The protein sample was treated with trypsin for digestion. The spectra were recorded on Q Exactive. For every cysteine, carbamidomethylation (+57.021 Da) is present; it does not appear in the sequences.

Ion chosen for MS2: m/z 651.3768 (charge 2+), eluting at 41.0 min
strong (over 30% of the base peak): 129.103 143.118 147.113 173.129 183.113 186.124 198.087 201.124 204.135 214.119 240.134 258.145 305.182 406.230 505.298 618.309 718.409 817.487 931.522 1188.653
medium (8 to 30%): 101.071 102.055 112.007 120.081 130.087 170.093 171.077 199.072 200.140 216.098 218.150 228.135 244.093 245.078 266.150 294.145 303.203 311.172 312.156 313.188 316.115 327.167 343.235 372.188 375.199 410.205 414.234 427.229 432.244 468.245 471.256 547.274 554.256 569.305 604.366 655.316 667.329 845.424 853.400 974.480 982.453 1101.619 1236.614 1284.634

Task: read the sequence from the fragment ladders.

Precursor m/z 651.3768 at 2+ works out to 1300.739 Da neutral mass.

Take water plus a proton (19.018) as the start and read the y series from the C-terminus:
y1 147.113: +128.095 = K
y2 218.150: +71.037 = A
y3 305.182: +87.032 = S
y4 406.230: +101.048 = T
y5 505.298: +99.068 = V
y6 604.366: +99.068 = V
y7 718.409: +114.043 = N
y9 931.522: +213.113 = possibly G + R, or N + V (order not shown)
y11 1101.619: +170.097 = possibly A + V, or G + L/I (order not shown)
y12 1188.653: +87.034 = S
Difference between MH+ and the last y ion: 113.09 = L/I

Reading from the N-terminal end, the b series starts at a proton (1.007):
b2 201.124: +200.117 = possibly L/I + S, or T + V (order not shown)
b3 258.145: +57.021 = G

The complement of y 931.522 lies 113.09 from b 258.145: L/I

These singly charged ions give only part of the sequence: LSGL[213.113 Da]NVVTSAK. L = Leu or Ile.

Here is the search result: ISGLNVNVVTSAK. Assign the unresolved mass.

- NV: calculated 213.111, observed 213.113
Whole peptide: calculated 1300.735 Da, measured 1300.739.

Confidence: high
Fragment assignments: y1-H2O at 129.103 | y1-NH3 at 130.087 | y1 at 147.113 | a2 at 173.129 | b2-H2O at 183.113 | internal-NV-CO at 186.124 | y2-H2O at 200.140 | b2 at 201.124 | internal-NV at 214.119 | y2 at 218.150 | internal-LN at 228.135 | b3-H2O at 240.134 | b3 at 258.145 | y3 at 305.182 | internal-VNV at 313.188 | internal-SGLN at 372.188 | y4 at 406.230 | internal-NVVT at 414.234 | internal-NVNV at 427.229 | b5-NH3 at 468.245 | y5 at 505.298 | y6 at 604.366 | y7 at 718.409 | y9 at 931.522 | y11 at 1101.619 | y12 at 1188.653
Likely co-fragmented peptide: QSIENLADEVGK [z=2] - y2 at 204.135 | b2 at 216.098 | y3 at 303.203 | y4 at 432.244 | y5 at 547.274 | y6 at 618.309 | y9 at 974.480